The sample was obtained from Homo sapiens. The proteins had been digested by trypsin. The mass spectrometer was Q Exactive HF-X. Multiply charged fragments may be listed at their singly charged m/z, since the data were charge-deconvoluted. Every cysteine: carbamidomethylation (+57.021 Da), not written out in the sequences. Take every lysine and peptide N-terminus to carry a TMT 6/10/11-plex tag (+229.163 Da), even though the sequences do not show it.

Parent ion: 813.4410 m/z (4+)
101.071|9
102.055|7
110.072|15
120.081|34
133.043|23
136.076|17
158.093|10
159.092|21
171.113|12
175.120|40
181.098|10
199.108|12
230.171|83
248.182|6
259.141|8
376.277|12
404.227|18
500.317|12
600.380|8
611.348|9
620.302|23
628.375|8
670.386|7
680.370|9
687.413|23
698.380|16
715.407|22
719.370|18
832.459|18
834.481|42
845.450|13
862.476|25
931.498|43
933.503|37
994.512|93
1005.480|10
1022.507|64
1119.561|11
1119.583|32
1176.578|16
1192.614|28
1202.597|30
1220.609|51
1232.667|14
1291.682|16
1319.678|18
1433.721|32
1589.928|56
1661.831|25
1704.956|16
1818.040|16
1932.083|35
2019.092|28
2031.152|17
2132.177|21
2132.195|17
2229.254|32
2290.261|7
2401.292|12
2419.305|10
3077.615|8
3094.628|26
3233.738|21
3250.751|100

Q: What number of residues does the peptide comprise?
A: Its length is 23 residues.

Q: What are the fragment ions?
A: y(1) +R (175.120) | y(3) +QT (404.227) | y(5) +SE (620.302) | y(6) +V (719.370) | y(7) +L (832.459) | y(8) +T (933.503) | y(9) +W (1119.583) | y(10) +L (1232.667) | y(11) +K (1589.928) | y(12) +D (1704.956) | y(13) +L (1818.040) | y(14) +N (1932.083) | y(15) +V (2031.152) | y(16) +T (2132.195) | y(17) +P (2229.254) | b(2) +RN (500.317) | b(3) +Q (628.375) | b(4) +S (715.407) | b(5) +F (862.476) | b(6) +C (1022.507) | b(7) +P (1119.561) | b(8) +T (1220.609) | b(9) +V (1319.678) | b(10) +N (1433.721) | b(12) +LD (1661.831) | b(13) +K (2019.092) | b(14) +L (2132.177) | b(16) +WT (2419.305) | y(1)-NH3 (158.093) | y(2)-NH3 (259.141) | b(3)-NH3 (611.348) | b(4)-NH3 (698.380) | b(5)-NH3 (845.450) | b(6)-NH3 (1005.480) | b(8)-H2O (1202.597) | b(16)-H2O (2401.292) | a(3) (600.380) | a(4) (687.413) | a(5) (834.481) | a(6) (994.512) | a(8) (1192.614) | a(9) (1291.682) | p (3250.751) | internal PT-CO (171.113) | internal PT-H2O (181.098) | internal PT (199.108) | imm Q (101.071) | imm E (102.055) | imm F (120.081) | imm C(cam) (133.043) | imm W (159.092) | cleaved tag (230.171)

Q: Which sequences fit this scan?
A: RNQSFCPTVNLDKLWTLVSEQTR - almost certain